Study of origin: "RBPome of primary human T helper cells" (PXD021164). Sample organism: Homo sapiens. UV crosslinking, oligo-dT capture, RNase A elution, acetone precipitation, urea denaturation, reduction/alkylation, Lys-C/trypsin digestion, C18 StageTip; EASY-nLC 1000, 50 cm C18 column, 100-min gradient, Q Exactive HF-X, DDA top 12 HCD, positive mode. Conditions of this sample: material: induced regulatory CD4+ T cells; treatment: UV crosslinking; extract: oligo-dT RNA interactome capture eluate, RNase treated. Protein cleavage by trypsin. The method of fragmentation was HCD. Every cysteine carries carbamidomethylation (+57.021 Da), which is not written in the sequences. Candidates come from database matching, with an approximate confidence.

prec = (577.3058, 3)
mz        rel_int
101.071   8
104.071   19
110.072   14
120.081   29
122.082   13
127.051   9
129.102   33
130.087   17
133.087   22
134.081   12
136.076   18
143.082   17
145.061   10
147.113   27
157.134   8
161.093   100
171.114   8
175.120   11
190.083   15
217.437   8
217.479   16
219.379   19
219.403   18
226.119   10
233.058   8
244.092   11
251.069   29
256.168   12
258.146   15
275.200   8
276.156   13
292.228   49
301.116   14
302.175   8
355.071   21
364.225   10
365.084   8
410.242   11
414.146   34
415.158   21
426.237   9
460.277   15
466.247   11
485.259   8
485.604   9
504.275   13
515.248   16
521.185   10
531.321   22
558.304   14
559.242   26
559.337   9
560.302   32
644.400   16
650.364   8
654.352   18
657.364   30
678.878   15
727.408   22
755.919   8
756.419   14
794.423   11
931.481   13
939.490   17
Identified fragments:
147.113 y1
276.156 y2
460.277 y4
531.321 y5
644.400 y6
426.237 b4
654.352 b6
939.490 b9
129.102 y1-H2O
130.087 y1-NH3
258.146 y2-H2O
171.114 a2
101.071 Imm-Q
Assignment: TPVQLDLGDM[Oxidation]LAALEK (99%)
Theoretical neutral mass: 1728.8968 Da
Error: -0.7 ppm
Intensity explained: 20%
Bond coverage: 8 of 15
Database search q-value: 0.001
Neutral mass: 1728.896 Da
Stretches of unproven order: T1-Q4, L5-D6, L7-D9, A13-L14